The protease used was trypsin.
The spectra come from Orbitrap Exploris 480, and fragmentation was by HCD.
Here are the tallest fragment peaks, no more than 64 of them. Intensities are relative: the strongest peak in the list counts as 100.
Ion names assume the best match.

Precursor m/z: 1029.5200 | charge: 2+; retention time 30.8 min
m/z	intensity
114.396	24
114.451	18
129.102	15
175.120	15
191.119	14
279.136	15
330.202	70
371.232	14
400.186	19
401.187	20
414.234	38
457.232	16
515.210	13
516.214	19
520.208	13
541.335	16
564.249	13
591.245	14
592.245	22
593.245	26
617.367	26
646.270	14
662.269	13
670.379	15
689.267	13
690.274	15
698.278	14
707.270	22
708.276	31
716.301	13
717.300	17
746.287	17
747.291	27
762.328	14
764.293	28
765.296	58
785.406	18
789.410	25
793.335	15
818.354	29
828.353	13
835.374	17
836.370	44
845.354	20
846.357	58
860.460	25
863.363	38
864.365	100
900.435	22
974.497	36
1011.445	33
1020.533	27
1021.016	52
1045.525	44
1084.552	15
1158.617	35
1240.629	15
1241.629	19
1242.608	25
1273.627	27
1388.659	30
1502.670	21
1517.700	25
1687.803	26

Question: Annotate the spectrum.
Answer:
y1+	175.120
y5+	617.367
y7+	789.410
y8+	860.460
y9+	974.497
y10+	1045.525
y11+	1158.617
y12+	1273.627
y13+	1388.659
y14+	1517.700
y16+	1687.803
b3+	371.232
b5+	541.335
b6+	670.379
b7+	785.406
b8+	900.435
b10+	1084.552
precursor-H2O++	1020.533
precursor-NH3++	1021.016

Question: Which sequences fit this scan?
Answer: KELGLEDDLANAGDELTVR
Probability: 99%

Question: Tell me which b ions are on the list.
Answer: b3, b5, b6, b7, b8 and b10.

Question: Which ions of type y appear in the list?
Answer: y1, y5, y7, y8, y9, y10, y11, y12, y13, y14 and y16.

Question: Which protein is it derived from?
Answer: Small, acid-soluble spore protein, alpha/beta type (SAMN02745218_00249, A0A1M4T7G6, Desulfofundulus australicus), residues 25 to 43; it is shared, with other genes numbering 1.